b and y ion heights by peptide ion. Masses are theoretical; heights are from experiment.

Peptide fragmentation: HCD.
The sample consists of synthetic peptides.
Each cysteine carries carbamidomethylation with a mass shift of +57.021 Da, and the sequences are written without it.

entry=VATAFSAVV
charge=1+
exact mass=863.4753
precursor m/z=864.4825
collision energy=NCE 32
#M/Z  RA  assignment
171.113  606  b2
217.155  279  y2
272.160  786  b3
343.198  934  b4
490.266  573  b5
577.298  868  b6
648.335  999  b7
747.404  180  b8

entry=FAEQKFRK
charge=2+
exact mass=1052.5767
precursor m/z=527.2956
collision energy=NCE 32
#M/Z  RA  assignment
147.113  40  y1
219.113  639  b2
303.214  140  y2
348.155  150  b3
353.722  100  y5 2+
418.243  270  y6 2+
450.282  470  y3
453.761  999  y7 2+
476.214  40  b4
578.377  539  y4
706.436  609  y5
835.478  829  y6
906.516  260  y7

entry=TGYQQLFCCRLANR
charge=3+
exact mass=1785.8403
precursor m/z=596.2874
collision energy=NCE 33
#M/Z  RA  assignment
159.076  100  b2
175.119  90  y1
289.162  10  y2
315.196  10  y5 2+
322.140  90  b3
360.199  30  y3
395.211  50  y6 2+
450.198  40  b4
473.283  40  y4
475.226  200  y7 2+
548.761  480  y8 2+
578.257  20  b5
605.303  569  y9 2+
669.332  999  y10 2+
733.361  819  y11 2+
806.872  20  b13 2+
814.893  240  y12 2+
843.404  240  y13 2+

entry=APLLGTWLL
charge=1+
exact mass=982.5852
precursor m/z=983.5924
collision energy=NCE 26
#M/Z  RA  assignment
169.097  60  b2
245.186  30  y2
282.181  260  b3
395.265  290  b4
431.265  90  y3
452.287  270  b5
532.313  50  y4
553.334  649  b6
589.334  80  y5
702.419  280  y6
739.414  989  b7
815.503  70  y7
852.498  999  b8
912.555  130  y8

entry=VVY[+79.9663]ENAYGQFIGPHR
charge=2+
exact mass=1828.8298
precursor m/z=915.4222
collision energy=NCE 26
#M/Z  RA  assignment
175.119  210  y1
199.144  110  b2
409.231  200  y3
442.174  280  b3
466.252  999  y4
571.216  250  b4
579.336  220  y5
685.259  160  b5
694.839  50  y12 2+
726.405  300  y6
756.296  380  b6
816.354  599  y13 2+
854.463  110  y7
865.888  140  y14 2+
911.485  809  y8
919.360  180  b7
1074.548  509  y9
1104.440  110  b9
1145.585  230  y10
1251.508  140  b10
1259.628  300  y11
1364.592  160  b11
1388.671  170  y12
1631.700  60  y13
1655.725  110  b14

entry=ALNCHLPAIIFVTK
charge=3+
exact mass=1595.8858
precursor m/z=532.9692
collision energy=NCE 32
#M/Z  RA  assignment
147.113  100  y1
185.128  230  b2
247.652  10  y4 2+
248.160  330  y2
298.634  20  b5 2+
299.171  20  b3
304.194  30  y5 2+
347.229  200  y3
403.703  40  b7 2+
439.221  40  b8 2+
444.781  240  y8 2+
459.202  20  b4
494.297  420  y4
495.763  20  b9 2+
569.853  150  y10 2+
596.261  130  b5
607.381  480  y5
649.868  100  y11 2+
706.890  529  y12 2+
709.345  270  b6
720.465  270  y6
763.432  70  y13 2+
791.503  150  y7
806.398  100  b7
877.435  250  b8
888.555  999  y8
990.519  120  b9
1001.639  140  y9
1103.603  20  b10
1138.698  90  y10